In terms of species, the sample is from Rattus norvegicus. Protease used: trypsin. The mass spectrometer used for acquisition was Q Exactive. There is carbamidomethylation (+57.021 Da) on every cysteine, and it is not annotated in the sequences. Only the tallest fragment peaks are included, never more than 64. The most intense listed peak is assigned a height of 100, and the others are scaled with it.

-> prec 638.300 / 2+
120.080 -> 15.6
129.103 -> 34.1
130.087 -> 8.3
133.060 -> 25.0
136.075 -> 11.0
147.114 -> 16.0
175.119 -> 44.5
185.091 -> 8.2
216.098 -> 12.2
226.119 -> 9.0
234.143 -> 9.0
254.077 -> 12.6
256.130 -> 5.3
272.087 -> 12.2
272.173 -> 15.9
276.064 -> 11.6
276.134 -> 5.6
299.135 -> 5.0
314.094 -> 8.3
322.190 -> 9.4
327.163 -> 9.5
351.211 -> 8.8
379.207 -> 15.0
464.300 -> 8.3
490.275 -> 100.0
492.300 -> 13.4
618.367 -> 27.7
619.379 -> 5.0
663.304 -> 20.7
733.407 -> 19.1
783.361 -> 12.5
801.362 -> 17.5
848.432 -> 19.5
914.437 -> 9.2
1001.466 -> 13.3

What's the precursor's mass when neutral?
Computed: 1274.585 Da. Method: (m/z − 1.00728) × 2.

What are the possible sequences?
[-17.0265]-QTSQDDKPAFR
Conf.: 99%

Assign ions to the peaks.
ion	m/z
F immonium	120.080
y1	175.119
a2	185.091
internal SQ	216.098
y2	322.190
y4	490.275
y5	618.367
y6	733.407
y7	848.432

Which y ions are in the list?
y1, y2, y4, y5, y6 and y7.

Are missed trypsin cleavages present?
No missed cleavages.

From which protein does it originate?
H-caldesmon (Q99N97), residues 214 to 224; it is shared, with other genes numbering 1.